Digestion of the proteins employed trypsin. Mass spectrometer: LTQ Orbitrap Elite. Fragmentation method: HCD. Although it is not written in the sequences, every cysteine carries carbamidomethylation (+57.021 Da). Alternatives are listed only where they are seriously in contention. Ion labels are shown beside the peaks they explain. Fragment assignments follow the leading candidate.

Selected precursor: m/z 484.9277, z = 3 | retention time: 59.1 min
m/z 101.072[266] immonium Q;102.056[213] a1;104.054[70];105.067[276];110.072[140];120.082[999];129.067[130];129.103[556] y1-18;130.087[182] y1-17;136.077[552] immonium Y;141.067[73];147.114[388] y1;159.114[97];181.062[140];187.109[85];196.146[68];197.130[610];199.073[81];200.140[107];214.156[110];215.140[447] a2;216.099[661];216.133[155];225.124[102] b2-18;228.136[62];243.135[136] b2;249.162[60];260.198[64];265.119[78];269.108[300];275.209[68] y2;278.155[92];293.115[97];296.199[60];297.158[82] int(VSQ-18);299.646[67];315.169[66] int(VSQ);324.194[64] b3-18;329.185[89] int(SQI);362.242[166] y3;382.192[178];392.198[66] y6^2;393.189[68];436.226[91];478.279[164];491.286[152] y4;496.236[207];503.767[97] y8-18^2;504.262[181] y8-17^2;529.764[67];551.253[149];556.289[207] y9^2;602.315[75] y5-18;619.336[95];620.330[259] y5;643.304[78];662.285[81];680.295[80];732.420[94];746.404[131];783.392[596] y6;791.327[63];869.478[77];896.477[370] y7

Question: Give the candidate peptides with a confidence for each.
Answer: ELVSQIYEESKK
Assignment confidence: 99%